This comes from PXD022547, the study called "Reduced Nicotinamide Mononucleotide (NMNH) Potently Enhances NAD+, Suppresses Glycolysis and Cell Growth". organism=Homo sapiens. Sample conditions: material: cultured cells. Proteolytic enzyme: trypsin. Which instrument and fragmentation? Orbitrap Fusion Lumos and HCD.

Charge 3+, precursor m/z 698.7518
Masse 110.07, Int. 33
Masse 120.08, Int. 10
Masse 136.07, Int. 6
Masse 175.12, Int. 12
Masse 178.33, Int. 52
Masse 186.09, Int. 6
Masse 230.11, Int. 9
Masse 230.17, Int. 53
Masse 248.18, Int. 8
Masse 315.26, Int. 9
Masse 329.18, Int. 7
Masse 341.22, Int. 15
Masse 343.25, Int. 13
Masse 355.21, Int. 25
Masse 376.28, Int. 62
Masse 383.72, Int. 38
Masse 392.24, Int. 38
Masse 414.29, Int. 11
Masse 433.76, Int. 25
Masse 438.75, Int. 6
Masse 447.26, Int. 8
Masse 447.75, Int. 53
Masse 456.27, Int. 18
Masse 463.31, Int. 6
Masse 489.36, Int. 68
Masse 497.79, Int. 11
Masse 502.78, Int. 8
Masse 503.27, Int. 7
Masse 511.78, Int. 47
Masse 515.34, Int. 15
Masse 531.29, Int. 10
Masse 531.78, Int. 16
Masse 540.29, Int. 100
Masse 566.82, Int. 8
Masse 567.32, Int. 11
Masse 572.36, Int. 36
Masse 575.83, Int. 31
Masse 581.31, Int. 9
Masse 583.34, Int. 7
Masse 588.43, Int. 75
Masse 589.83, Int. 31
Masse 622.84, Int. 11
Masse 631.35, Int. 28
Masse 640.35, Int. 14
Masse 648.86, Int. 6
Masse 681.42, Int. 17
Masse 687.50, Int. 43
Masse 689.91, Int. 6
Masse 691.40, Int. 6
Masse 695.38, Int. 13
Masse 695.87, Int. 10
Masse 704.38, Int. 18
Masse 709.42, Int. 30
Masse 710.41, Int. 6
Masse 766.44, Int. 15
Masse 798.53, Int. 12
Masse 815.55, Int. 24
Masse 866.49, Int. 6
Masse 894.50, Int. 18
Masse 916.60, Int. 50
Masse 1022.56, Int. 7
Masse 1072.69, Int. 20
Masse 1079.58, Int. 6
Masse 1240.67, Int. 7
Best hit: (tmt)-IATGHGQQGVTQVVLK(tmt)
Estimated probability: 99%
Modifications: a TMT 6/10/11-plex tag on the N-terminus and a TMT 6/10/11-plex tag on K16
Elemental formula: C87[13C]8H162N24[15N]2O26
Calculated monoisotopic mass: 2093.2363 Da
Matched intensity: 76%
Neutral mass: 2093.234 Da
Marked peaks:
376.28	y1 +K(tmt)
489.36	y2 +L
588.43	y3 +V
687.50	y4 +V
815.55	y5 +Q
916.60	y6 +T
1072.69	y8 +GV
343.25	b1 +(tmt)-I
414.29	b2 +A
515.34	b3 +T
572.36	b4 +G
709.42	b5 +H
355.21	b5++
766.44	b6 +G
383.72	b6++
894.50	b7 +Q
447.75	b7++
1022.56	b8 +Q
511.78	b8++
1079.58	b9 +G
540.29	b9++
589.83	b10++ +V
640.35	b11++ +T
704.38	b12++ +Q
798.53	y5-NH3
438.75	b7-H2O++
502.78	b8-H2O++
503.27	b8-NH3++
531.29	b9-H2O++
531.78	b9-NH3++
581.31	b10-NH3++
631.35	b11-H2O++
695.38	b12-H2O++
695.87	b12-NH3++
315.26	a1
186.09	int GQ
230.11	int TQ
329.18	int VTQ
110.07	imm. H
230.17	intact tag